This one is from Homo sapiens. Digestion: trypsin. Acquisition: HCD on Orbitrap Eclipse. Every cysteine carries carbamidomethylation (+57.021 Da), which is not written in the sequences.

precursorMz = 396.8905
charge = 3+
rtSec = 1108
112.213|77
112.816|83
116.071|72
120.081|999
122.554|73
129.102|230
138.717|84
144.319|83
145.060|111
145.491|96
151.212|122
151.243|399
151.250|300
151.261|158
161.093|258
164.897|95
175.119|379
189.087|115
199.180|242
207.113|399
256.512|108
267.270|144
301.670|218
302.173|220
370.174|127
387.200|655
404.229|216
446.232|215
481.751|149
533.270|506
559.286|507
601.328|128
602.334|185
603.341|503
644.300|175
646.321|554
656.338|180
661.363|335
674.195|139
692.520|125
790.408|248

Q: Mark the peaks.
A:
y1 +R	175.119
y4 +ASA	404.229
y5 +E	533.270
y6 +K	661.363
y7 +E	790.408
y8++ +T	446.232
y9++ +A	481.751
y4-NH3	387.200
a2	199.180

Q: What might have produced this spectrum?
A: {"LLATEKEASAR": 0.99}

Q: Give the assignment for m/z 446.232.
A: m/z 446.232 is labelled y8++, which refers to the last 8 residues (TEKEASAR), charge 2+.

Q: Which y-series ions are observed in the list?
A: y1, y4, y5, y6, y7, y8 and y9.